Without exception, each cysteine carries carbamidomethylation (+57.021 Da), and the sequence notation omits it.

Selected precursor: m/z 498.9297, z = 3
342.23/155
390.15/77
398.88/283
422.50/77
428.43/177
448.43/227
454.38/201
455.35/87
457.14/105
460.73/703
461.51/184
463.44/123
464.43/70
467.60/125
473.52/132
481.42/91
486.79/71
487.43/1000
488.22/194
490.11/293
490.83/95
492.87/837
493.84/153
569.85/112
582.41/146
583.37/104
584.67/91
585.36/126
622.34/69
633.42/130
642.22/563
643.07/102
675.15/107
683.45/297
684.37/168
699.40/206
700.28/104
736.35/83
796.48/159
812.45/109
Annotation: 454.38 = y4 | 582.41 = y5 +Q | 683.45 = y6 +T | 342.23 = y6^2 | 796.48 = y7 +L | 398.88 = y7^2 | 642.22 = y11^2 | 460.73 = y12^3 +P | 699.40 = b6 | 812.45 = b7 +L | 675.15 = b12^2 | 448.43 = y8^2 or b8-H2O^2 | 492.87 = prec-H2O^3 | 684.37 = y6 13C | 700.28 = b6 13C
What it could be: {"DPNCLVLTQVHAK": "confident"}
Mods: only the fixed ones; Molecular formula: C64H107N19O20S; Mass error: +0.8 ppm; Share of listed intensity explained: 52%; Precursor neutral mass: 1493.767 Da; Order not fixed by the main ion series: N3-V6, V10-A12

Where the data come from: Organism: Eubacterium limosum. The protease used was trypsin. Measured on Orbitrap Fusion. Fragment m/z values are accurate only to about 0.5.